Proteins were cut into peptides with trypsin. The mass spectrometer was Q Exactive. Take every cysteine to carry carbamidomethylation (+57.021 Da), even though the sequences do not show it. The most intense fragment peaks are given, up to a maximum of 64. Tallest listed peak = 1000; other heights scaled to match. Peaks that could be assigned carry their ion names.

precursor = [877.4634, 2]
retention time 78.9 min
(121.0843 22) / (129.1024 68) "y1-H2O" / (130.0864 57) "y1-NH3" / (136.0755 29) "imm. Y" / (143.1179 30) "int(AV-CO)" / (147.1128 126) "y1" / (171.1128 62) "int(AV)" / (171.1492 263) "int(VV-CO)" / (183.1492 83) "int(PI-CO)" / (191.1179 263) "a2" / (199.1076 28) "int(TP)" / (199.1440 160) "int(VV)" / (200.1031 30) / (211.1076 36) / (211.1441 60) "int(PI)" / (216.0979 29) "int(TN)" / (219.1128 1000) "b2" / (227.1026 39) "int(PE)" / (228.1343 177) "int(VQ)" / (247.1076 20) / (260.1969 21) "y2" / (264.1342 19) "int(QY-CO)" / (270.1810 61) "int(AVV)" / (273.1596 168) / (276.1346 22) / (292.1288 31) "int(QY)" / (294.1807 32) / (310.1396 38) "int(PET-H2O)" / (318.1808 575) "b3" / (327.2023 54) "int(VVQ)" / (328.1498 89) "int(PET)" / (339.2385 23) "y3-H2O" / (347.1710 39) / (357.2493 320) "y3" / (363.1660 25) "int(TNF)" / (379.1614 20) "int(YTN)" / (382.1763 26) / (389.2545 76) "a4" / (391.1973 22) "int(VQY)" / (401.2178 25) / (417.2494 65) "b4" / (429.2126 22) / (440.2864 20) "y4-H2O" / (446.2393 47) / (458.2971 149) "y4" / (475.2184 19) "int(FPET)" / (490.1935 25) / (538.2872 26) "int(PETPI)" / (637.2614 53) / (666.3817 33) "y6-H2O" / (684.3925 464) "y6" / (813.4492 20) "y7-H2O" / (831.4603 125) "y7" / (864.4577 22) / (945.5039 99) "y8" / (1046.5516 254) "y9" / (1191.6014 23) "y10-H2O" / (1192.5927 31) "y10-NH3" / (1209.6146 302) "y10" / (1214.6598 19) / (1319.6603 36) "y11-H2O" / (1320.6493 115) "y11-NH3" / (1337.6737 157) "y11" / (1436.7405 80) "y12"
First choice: FAVVQYTNFPETPIK
ID confidence: 99%
Modified residues: none | Monoisotopic mass: 1752.9087 Da | Precursor error: +2.0 ppm | Cleavages seen: 12 of 14 | Neutral mass: 1752.912 Da | Stretches of unproven order: F1-A2, P10-E11